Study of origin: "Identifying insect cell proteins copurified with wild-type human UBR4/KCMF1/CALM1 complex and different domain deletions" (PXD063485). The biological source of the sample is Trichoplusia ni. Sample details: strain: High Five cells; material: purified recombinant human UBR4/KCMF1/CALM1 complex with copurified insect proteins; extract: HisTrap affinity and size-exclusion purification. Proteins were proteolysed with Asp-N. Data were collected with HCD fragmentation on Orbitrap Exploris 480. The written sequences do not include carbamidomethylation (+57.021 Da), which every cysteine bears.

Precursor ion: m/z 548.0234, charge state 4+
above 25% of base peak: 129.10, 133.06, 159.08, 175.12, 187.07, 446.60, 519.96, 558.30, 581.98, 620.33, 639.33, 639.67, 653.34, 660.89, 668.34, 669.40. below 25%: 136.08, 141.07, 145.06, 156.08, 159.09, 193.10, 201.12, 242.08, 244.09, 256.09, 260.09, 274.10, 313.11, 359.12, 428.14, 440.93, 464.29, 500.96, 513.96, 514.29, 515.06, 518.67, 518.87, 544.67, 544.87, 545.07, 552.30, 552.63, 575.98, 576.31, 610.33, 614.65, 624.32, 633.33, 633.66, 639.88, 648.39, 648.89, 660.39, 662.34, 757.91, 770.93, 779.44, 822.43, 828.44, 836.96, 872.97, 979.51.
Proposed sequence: DASGDADGYPALEARAAARRR
How sure: firm
Modified residues: none; Chemical formula: C89H145N33O32; Precursor mass error: -4.0 ppm; Explained intensity: 67%; Cleavages seen: 10 of 20; Observed mass: 2188.064 Da; Residues the ladder does not order: D1-A2, P10-E13, A14-R20
Marked peaks: 159.08 (a2) | 519.96 (y14³⁺) | 669.40 (y12²⁺) | 187.07 (b2) | 668.34 (y19³⁺) | 446.60 (y12³⁺) | 639.67 (y18³⁺ 13C) | 581.98 (y16³⁺) | 558.30 (y15³⁺) | 639.33 (y18³⁺) | 660.89 (y12-NH3²⁺) | 620.33 (y17³⁺) | 175.12 (y1) | 260.09 (int(SGD)) | 136.08 (imm(Y)) | 145.06 (int(SG)) | 779.44 (y14²⁺) | 500.96 (y13³⁺) | 770.93 (y14-NH3²⁺) | 660.39 (y12-H2O²⁺) | 828.44 (y15-NH3²⁺) | 244.09 (int(GDA)) | 836.96 (y15²⁺) | 428.14 (b5-H2O) | 274.10 (b3) | 313.11 (b4-H2O) | 242.08 (int(SGD-H2O)) | 359.12 (int(GDAD)) | 464.29 (y8²⁺) | 256.09 (b3-H2O)